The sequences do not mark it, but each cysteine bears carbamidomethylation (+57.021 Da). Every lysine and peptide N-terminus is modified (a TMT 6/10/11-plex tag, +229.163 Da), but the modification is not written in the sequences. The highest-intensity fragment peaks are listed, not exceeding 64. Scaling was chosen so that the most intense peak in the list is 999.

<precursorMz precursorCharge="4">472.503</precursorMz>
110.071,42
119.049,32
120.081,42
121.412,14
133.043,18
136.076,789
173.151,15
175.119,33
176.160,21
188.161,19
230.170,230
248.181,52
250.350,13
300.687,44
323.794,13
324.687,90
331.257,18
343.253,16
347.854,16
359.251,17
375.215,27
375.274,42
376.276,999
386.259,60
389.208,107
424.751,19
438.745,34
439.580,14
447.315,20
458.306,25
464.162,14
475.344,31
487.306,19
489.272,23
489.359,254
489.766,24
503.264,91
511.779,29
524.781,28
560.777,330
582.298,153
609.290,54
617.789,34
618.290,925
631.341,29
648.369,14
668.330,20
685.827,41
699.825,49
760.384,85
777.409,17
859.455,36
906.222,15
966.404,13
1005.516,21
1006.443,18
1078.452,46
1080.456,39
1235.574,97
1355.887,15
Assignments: 376.276 is y1; 489.359 is y2; 648.369 is b3; 324.687 is b3++; 777.409 is b4; 389.208 is b4++; 438.745 is b5++; 1005.516 is b6; 503.264 is b6++; 560.777 is b7++; 1235.574 is b8; 618.290 is b8++; 699.825 is b9++; 359.251 is y1-NH3; 631.341 is b3-NH3; 760.384 is b4-NH3; 859.455 is b5-NH3; 609.290 is b8-H2O++; 120.081 is imm F; 136.076 is imm Y; 230.170 is tag ion
Putative IDs:
  FRDEVEDDYIK, probability 99%
PTMs: only the fixed ones; Formula: C79[13C]8H133N17[15N]2O27; Calculated mass: 1885.9827 Da; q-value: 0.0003; Observed mass: 1885.983 Da; Residues whose order the peaks leave open: F1-D3

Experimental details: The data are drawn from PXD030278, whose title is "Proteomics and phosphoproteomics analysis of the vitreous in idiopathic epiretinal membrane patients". The sample under study is from Homo sapiens. The sample: material: vitreous humor. The proteins were cleaved with trypsin. Fragmentation was carried out by HCD, with Orbitrap Exploris 480 as the instrument.